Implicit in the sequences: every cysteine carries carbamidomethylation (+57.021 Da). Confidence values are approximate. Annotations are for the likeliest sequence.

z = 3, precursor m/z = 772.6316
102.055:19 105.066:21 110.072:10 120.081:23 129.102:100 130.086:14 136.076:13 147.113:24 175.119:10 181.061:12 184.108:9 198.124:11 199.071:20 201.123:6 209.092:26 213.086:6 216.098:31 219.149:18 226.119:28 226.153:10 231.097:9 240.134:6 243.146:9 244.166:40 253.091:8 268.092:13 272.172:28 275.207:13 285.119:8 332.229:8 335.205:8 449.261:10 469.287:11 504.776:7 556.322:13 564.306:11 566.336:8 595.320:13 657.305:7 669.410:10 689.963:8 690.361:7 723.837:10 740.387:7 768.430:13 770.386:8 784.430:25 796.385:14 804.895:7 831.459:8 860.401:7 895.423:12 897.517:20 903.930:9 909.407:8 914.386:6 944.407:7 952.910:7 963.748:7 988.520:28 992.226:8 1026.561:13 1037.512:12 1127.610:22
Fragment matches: y_1 +K at 147.11, y_2 +K at 275.21, y_3 +G at 332.23, y_4 +H at 469.29, y_5 +S at 556.32, y_6 +L at 669.41, y_6++ at 335.21, y_7 +D at 784.43, y_8 +L at 897.52, y_8++ at 449.26, y_9 +E at 1026.56, y_10 +T at 1127.61, y_10++ at 564.31, b_2 +SQ at 216.10, y_1-H2O at 129.10, y_1-NH3 at 130.09, y_9-H2O++ at 504.78, y_14-H3PO4++ at 770.39, b_2-NH3 at 199.07, b_3-H3PO4 at 285.12, b_8-H3PO4 at 992.23, Imm-E at 102.06, Imm-H at 110.07
Candidate peptides:
1) SQS(+79.97)ES(+79.97)S(+79.97)DEVTELDLSHGKK [98%]
Precursor error: +3.7 ppm
Backbone bonds with an ion: 11 of 18
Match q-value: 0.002
Organism: Homo sapiens
Observed mass: 2314.873 Da
Stretches of unproven order: S1-Q2, S3-V9

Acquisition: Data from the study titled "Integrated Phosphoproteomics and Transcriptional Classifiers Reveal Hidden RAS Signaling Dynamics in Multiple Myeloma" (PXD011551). Organism of origin: Homo sapiens. Cells lysed in guanidine HCl, trypsin digested, desalted on C18, phosphopeptides enriched by Fe3+-IMAC; nanoLC 3.5 h gradient on C18, Q Exactive Plus, data-dependent HCD, label-free. Protease used: trypsin. Peptides were fragmented with HCD and the spectra were recorded on Q Exactive Plus.